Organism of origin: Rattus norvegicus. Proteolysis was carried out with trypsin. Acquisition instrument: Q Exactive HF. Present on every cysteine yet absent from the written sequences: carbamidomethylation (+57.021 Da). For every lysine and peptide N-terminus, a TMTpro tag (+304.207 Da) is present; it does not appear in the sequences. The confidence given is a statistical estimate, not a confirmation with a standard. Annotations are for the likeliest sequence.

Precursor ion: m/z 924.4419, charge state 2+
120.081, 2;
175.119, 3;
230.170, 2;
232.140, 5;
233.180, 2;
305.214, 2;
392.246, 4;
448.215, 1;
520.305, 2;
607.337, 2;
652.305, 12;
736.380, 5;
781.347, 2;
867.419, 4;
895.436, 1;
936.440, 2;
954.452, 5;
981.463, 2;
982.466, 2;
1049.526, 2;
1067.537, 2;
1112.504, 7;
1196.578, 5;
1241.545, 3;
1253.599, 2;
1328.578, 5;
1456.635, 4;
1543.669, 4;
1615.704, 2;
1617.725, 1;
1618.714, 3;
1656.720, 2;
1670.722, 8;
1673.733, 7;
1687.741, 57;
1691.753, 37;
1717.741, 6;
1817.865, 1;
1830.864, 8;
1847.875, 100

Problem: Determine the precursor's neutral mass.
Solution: 1846.869 Da; that is (m/z − 1.00728) times 2.

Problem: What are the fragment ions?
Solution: 175.119 = y1, 232.140 = y2, 448.215 = y4, 652.305 = y6, 781.347 = y7, 981.463 = y9, 1112.504 = y10, 1241.545 = y11, 1328.578 = y12, 1456.635 = y13, 392.246 = b1, 520.305 = b2, 607.337 = b3, 736.380 = b4, 867.419 = b5, 954.452 = b6, 1067.537 = b7, 1196.578 = b8, 1253.599 = b9, 936.440 = b6-H2O, 1049.526 = b7-H2O, 1847.875 = parent, 120.081 = imm(F), 305.214 = whole tag, 982.466 = y9 iso1

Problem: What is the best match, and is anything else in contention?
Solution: SQSEMSLEGFSEGR - 0.99

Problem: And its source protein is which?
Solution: Diacylglycerol lipase-alpha (Dagla, Q5YLM1), residues 728 to 741.

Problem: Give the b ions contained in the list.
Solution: b1, b2, b3, b4, b5, b6, b7, b8 and b9.

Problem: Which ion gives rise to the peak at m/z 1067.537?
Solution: m/z 1067.537 is assigned as b7, that is, the first 7 residues (SQSEMSL), charge 1+.

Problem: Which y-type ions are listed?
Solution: y1, y2, y4, y6, y7, y9, y10, y11, y12 and y13.